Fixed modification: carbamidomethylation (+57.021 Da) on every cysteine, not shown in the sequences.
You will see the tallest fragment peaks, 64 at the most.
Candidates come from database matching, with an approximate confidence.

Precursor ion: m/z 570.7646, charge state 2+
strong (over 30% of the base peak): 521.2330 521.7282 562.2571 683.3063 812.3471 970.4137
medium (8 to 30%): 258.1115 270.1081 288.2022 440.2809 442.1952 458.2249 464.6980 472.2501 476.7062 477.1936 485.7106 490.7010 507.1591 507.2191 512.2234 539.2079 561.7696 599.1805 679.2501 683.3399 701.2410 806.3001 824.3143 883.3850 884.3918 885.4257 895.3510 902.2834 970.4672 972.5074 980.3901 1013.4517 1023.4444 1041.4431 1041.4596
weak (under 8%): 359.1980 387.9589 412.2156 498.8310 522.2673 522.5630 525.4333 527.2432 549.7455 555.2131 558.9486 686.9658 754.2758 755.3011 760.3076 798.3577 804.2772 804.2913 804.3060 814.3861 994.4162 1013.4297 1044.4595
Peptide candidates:
#1 VASAEY(ph)HRK	99%
Molecular formula: C46H74N15O17P; Precursor error: +1.9 ppm; Bond coverage: 6 of 8; Organism: Homo sapiens
Annotated peaks:
m/z 812.35: y5
m/z 521.23: y8(2+)
m/z 970.41: y7
m/z 683.31: y4
m/z 562.26: p-NH3(2+)
m/z 485.71: y7(2+)
m/z 442.20: y6(2+)
m/z 477.19: y7-NH3(2+)
m/z 512.22: y8-H2O(2+)
m/z 1023.44: y8-H2O
m/z 476.71: y7-H2O(2+)
m/z 883.39: y6
m/z 458.22: b5
m/z 1041.44: y8
m/z 994.42: b8

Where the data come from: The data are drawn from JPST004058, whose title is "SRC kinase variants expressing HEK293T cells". This one is from Homo sapiens. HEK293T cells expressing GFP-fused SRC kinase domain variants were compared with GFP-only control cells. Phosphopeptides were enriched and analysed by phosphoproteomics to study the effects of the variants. Sample conditions: strain: HEK293T; material: cell lysate; extract: TiO2 phosphopeptide enrichment. The peptides result from digestion with trypsin.